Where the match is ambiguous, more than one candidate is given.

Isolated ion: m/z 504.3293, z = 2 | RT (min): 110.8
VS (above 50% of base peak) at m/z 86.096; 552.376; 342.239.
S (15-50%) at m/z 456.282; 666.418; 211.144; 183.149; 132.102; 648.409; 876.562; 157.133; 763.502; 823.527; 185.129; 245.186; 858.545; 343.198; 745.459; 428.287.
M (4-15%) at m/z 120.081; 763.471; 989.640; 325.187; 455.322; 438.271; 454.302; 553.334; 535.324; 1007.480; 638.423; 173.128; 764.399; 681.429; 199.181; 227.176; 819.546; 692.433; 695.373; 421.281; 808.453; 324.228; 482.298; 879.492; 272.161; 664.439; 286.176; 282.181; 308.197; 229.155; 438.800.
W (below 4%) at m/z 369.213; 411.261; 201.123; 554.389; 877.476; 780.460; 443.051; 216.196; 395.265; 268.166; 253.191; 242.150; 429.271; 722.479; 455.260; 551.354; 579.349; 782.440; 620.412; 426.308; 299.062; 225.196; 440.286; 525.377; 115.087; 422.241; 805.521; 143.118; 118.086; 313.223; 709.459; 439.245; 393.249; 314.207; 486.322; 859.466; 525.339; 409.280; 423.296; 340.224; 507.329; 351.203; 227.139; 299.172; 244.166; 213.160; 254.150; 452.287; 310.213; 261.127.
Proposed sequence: ALTGIPLPLI
Est. probability: 0.99
PTMs: none | Bond coverage: 8 of 9 | Source protein: Cyclin-dependent kinase 2 (CDK2, P24941) | Position in protein: 95-104 | Precursor neutral mass: 1006.644 Da
Assigned peaks:
m/z 86.096: immonium L/I
m/z 132.102: y1
m/z 157.133: a2
m/z 183.149: internal IP-CO
m/z 185.129: b2
m/z 211.144: internal IP
m/z 227.176: y2-H2O
m/z 245.186: y2
m/z 254.150: internal LTG-H2O
m/z 268.166: b3-H2O
m/z 272.161: internal LTG
m/z 286.176: b3
m/z 308.197: internal PLP
m/z 324.228: y3-H2O
m/z 325.187: b4-H2O
m/z 342.239: y3
m/z 343.198: b4
m/z 369.213: internal TGIP
m/z 421.281: internal IPLP
m/z 428.287: a5
m/z 438.271: b5-H2O
m/z 455.322: y4
m/z 456.282: b5
m/z 525.339: a6
m/z 535.324: b6-H2O
m/z 552.376: y5
m/z 553.334: b6
m/z 638.423: a7
m/z 648.409: b7-H2O
m/z 666.418: b7
m/z 722.479: y7
m/z 745.459: b8-H2O
m/z 763.471: b8
m/z 805.521: y8-H2O
m/z 823.527: y8
m/z 858.545: b9-H2O
m/z 876.562: b9

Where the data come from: Organism: Homo sapiens. Experimental condition: run type: fraction series; strain: SK-N-MC expressing HLA-A*02:01; material: cells; health: Ewing sarcoma; treatment: untreated; extract: HLA class I peptides (bb7.2 immunoprecipitation); fraction: 8. The peptides were not produced by a protease digestion step. Measurements were performed with Orbitrap Fusion as the instrument.